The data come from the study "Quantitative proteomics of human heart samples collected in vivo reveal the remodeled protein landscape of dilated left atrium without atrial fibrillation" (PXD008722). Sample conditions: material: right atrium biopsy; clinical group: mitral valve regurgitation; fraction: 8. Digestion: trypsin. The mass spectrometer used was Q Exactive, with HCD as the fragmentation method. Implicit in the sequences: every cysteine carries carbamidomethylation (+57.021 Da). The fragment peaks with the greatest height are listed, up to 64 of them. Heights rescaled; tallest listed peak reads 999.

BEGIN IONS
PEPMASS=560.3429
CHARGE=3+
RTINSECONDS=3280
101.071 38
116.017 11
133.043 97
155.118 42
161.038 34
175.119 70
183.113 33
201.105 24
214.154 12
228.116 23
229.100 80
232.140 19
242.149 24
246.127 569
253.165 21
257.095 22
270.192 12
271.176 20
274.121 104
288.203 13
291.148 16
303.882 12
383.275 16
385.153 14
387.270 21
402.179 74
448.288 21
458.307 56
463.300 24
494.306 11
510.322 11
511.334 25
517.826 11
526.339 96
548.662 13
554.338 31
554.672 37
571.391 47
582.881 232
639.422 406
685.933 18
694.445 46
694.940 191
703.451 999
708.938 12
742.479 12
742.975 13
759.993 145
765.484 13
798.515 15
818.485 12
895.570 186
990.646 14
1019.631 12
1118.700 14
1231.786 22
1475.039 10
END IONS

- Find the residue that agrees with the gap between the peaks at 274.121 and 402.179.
  The two peaks differ by 128.058; this matches glutamine (Q), residue mass 128.059.

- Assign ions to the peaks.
  175.119 [y(1) +R] | 288.203 [y(2) +L] | 387.270 [y(3) +V] | 458.307 [y(4) +A] | 571.391 [y(5) +L] | 798.515 [y(8) +GGI] | 895.570 [y(9) +P] | 448.288 [y(9)(2+)] | 526.339 [y(10)(2+) +R] | 582.881 [y(11)(2+) +L] | 639.422 [y(12)(2+) +L] | 703.451 [y(13)(2+) +Q] | 759.993 [y(14)(2+) +L] | 274.121 [b(2) +CL] | 402.179 [b(3) +Q] | 270.192 [y(2)-H2O] | 271.176 [y(2)-NH3] | 517.826 [y(10)-NH3(2+)] | 694.940 [y(13)-NH3(2+)] | 385.153 [b(3)-NH3] | 133.043 [a(1)] | 246.127 [a(2)] | 554.338 [precursor-H2O(3+)] | 554.672 [precursor-NH3(3+)] | 214.154 [internal-LQ-CO] | 242.149 [internal-LQ] | 383.275 [internal-LLR] | 511.334 [internal-QLLR] | 101.071 [Imm-Q]

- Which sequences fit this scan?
  1) CLQLLRPGGILAVLR | 99%

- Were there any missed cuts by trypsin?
  Missed cleavages: none.

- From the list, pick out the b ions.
  b2 and b3.

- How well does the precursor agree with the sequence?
  m/z (calc) = 560.3431; error = -0.4 ppm.

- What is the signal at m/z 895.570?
  m/z 895.570 is identified as y(9), representing the last 9 residues (PGGILAVLR), charge 1+.